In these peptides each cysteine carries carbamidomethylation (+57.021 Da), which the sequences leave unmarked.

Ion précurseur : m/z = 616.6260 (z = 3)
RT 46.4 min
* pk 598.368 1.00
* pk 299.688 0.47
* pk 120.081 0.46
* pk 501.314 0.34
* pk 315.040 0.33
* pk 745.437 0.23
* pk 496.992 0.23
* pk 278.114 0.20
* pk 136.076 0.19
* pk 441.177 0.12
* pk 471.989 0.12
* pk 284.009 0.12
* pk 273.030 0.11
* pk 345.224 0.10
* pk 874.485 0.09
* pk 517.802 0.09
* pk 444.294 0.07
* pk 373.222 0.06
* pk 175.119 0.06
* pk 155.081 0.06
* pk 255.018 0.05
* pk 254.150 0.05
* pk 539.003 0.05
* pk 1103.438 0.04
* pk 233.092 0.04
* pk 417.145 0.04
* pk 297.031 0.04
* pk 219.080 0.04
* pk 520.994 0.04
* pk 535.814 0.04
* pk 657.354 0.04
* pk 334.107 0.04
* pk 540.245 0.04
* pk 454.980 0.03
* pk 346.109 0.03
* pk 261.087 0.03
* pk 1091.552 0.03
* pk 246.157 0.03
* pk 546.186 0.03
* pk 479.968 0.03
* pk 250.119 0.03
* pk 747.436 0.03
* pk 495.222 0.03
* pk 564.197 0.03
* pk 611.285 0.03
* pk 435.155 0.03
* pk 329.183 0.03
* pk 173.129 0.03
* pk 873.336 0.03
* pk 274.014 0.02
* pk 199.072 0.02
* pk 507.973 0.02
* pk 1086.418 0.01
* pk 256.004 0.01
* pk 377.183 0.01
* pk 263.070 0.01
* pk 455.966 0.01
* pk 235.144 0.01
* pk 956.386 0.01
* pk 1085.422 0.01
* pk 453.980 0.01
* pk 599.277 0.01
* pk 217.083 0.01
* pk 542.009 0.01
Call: YNYVAM[Oxidation]DTEFPGVVAR (very strong, 99%)
Precursor error: +0.1 ppm; Share of listed intensity explained: 69%; Observed mass: 1846.856 Da
Peak identities: F immonium at 120.08; Y immonium at 136.08; int PG at 155.08; y(1) at 175.12; int DT-H2O at 199.07; int DT at 217.08; int AM[Oxidation] at 219.08; y(2) at 246.16; a(2) at 250.12; int PGV at 254.15; b(2)-NH3 at 261.09; int M[Oxidation]D at 263.07; b(2) at 278.11; y(6)^2 at 299.69; int AM[Oxidation]D at 334.11; y(3) at 345.22; y(7)^2 at 373.22; int NYV at 377.18; int AM[Oxidation]DT at 435.16; b(3) at 441.18; y(4) at 444.29; y(5) at 501.31; b(4) at 540.25; y(6) at 598.37; b(5) at 611.29; y(7) at 745.44; y(8) at 874.49; b(8)-H2O at 956.39; b(9)-H2O at 1085.42; b(9)-NH3 at 1086.42; b(9) at 1103.44

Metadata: Taxonomy: Homo sapiens. Proteins were digested with trypsin. Fragmented using HCD.